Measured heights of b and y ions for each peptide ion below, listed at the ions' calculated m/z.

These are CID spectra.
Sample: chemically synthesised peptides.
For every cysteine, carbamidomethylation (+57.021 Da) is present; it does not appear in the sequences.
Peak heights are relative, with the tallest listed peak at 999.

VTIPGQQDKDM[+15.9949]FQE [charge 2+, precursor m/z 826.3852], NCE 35
423.187;10 [y3]
596.340;40 [b6]
669.785;999 [y11 2+]
685.250;10 [y5]
688.829;10 [b12 2+]
726.327;150 [y12 2+]
752.859;100 [b13 2+]
928.372;20 [y7]
1056.430;20 [y8]
1082.548;10 [b10]
1229.583;20 [b11]
1338.563;90 [y11]
1376.651;30 [b12]

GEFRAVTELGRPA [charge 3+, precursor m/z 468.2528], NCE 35
187.108;80 [y2]
257.161;70 [y5 2+]
321.682;80 [y6 2+]
330.677;120 [b6 2+]
343.209;30 [y3]
372.206;230 [y7 2+]
381.201;110 [b7 2+]
400.230;949 [y4]
445.722;300 [b8 2+]
457.259;60 [y9 2+]
490.241;20 [b4]
502.264;999 [b9 2+]
513.314;280 [y5]
530.775;20 [b10 2+]
535.309;10 [y10 2+]
608.844;320 [y11 2+]
642.357;90 [y6]
657.352;30 [b12 2+]
660.346;130 [b6]
743.405;90 [y7]
761.394;70 [b7]
890.437;110 [b8]

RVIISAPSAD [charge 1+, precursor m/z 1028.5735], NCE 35
369.261;20 [b3]
389.167;70 [y4]
460.204;10 [y5]
482.345;40 [b4]
569.377;120 [b5]
640.414;200 [b6]
660.320;10 [y7]
737.467;20 [b7]
824.499;150 [b8]
895.536;999 [b9]

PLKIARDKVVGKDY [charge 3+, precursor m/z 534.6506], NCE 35
182.081;40 [y1]
211.144;60 [b2]
262.184;10 [b5 2+]
297.108;50 [y2]
339.239;30 [b3]
340.684;30 [y6 2+]
397.748;70 [b7 2+]
404.732;40 [y7 2+]
425.203;20 [y3]
452.323;50 [b4]
461.795;90 [b8 2+]
462.245;100 [y8 2+]
482.225;100 [y4]
511.329;120 [b9 2+]
523.360;140 [b5]
540.296;20 [y9 2+]
560.864;100 [b10 2+]
575.814;140 [y10 2+]
581.293;110 [y5]
589.374;50 [b11 2+]
632.356;230 [y11 2+]
653.422;290 [b12 2+]
679.461;20 [b6]
680.361;90 [y6]
696.404;999 [y12 2+]
710.935;430 [b13 2+]
752.946;110 [y13 2+]
794.488;30 [b7]
808.456;50 [y7]
922.583;10 [b8]
923.483;20 [y8]

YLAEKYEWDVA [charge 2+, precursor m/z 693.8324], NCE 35
277.155;80 [b2]
304.150;10 [y3]
348.192;30 [b3]
477.234;50 [b4]
490.230;60 [y4]
542.261;20 [b8 2+]
599.774;480 [b9 2+]
605.329;90 [b5]
619.272;10 [y5]
649.309;999 [b10 2+]
768.393;30 [b6]
782.336;20 [y6]
897.435;120 [b7]
910.430;30 [y7]
1039.473;40 [y8]
1083.515;100 [b8]
1110.510;150 [y9]
1198.542;200 [b9]

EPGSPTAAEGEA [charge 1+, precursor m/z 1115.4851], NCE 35
476.199;32 [y5]
547.236;159 [y6]
569.257;32 [b6]
640.294;63 [b7]
711.331;143 [b8]
745.336;999 [y8]
832.368;111 [y9]
840.373;301 [b9]
889.390;349 [y10]
897.395;79 [b10]
986.443;63 [y11]
1026.438;587 [b11]

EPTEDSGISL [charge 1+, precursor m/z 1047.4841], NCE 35
328.150;66 [b3]
457.193;26 [b4]
476.271;26 [y5]
572.220;53 [b5]
591.298;26 [y6]
659.252;53 [b6]
716.273;92 [b7]
720.341;26 [y7]
821.389;39 [y8]
829.357;999 [b8]
916.389;263 [b9]
918.441;26 [y9]

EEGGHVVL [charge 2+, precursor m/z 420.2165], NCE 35
132.102;999 [y1]
231.170;261 [y2]
259.092;87 [b2]
291.174;130 [y6 2+]
354.669;348 [b7 2+]
355.695;217 [y7 2+]
581.341;348 [y6]
609.263;87 [b6]
708.331;261 [b7]